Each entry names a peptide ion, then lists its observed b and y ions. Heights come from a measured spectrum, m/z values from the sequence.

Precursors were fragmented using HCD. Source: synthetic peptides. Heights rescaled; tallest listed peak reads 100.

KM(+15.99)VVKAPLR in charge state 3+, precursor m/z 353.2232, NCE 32
175.119/31.0 (y1)
193.132/46.0 (y3++)
228.650/3.0 (y4++)
276.138/5.0 (b2)
288.203/21.0 (y2)
292.698/2.0 (y5++)
337.207/3.0 (b6++)
342.232/3.0 (y6++)
375.206/9.0 (b3)
385.256/100.0 (y3)
456.293/47.0 (y4)
465.284/2.0 (y8++)
474.274/10.0 (b4)
584.388/13.0 (y5)
683.456/5.0 (y6)

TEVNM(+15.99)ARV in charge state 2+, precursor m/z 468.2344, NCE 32
231.098/100.0 (b2)
274.187/6.0 (y2)
303.655/6.0 (y5++)
330.166/4.0 (b3)
345.224/15.0 (y3)
353.189/5.0 (y6++)
409.695/1.0 (b7++)
492.260/15.0 (y4)
606.303/79.0 (y5)
705.371/90.0 (y6)
834.414/9.0 (y7)

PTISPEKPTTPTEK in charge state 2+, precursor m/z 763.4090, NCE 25
199.108/25.0 (b2)
399.224/50.0 (b4)
474.256/50.0 (y4)
607.817/25.0 (y11++)
664.359/50.0 (y12++)
753.414/25.0 (b7)
773.404/50.0 (y7)
1127.594/100.0 (y10)
1214.626/50.0 (y11)

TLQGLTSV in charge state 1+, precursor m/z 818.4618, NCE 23
343.198/37.0 (b3)
400.219/40.0 (b4)
476.271/22.0 (y5)
513.303/100.0 (b5)
604.330/96.0 (y6)
614.351/88.0 (b6)
701.383/45.0 (b7)

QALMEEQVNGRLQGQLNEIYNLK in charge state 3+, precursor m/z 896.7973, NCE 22
200.103/25.0 (b2)
313.187/50.0 (b3)
823.455/25.0 (y14++)
880.476/100.0 (y15++)
893.473/25.0 (y7)
930.010/50.0 (y16++)
994.040/50.0 (y17++)
1058.561/50.0 (y18++)
1123.082/100.0 (y19++)
1188.602/75.0 (y20++)
1191.637/50.0 (y10)
1245.145/75.0 (y21++)

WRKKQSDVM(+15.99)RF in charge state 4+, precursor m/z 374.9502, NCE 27
166.086/4.0 (y1)
235.115/3.0 (y3++)
284.649/14.0 (y4++)
300.192/4.0 (b4++)
310.503/21.0 (b7+++)
322.187/34.0 (y2)
343.188/4.0 (b2)
343.526/2.0 (b8+++)
364.222/5.0 (b5++)
407.738/17.0 (b6++)
437.571/1.0 (y10+++)
444.572/4.0 (b10+++)
465.251/100.0 (b7++)
469.223/81.0 (y3)
471.283/3.0 (b3)
514.785/25.0 (b8++)
568.291/10.0 (y4)
588.303/1.0 (b9++)
599.378/3.0 (b4)

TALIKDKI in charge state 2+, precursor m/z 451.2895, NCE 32
132.102/29.0 (y1)
173.092/100.0 (b2)
260.197/31.0 (y2)
286.176/10.0 (b3)
365.247/10.0 (y6++)
375.224/11.0 (y3)
385.742/3.0 (b7++)
399.260/2.0 (b4)
400.766/10.0 (y7++)
503.319/28.0 (y4)
616.403/28.0 (y5)
642.382/18.0 (b6)
729.487/24.0 (y6)
770.477/10.0 (b7)
800.524/7.0 (y7)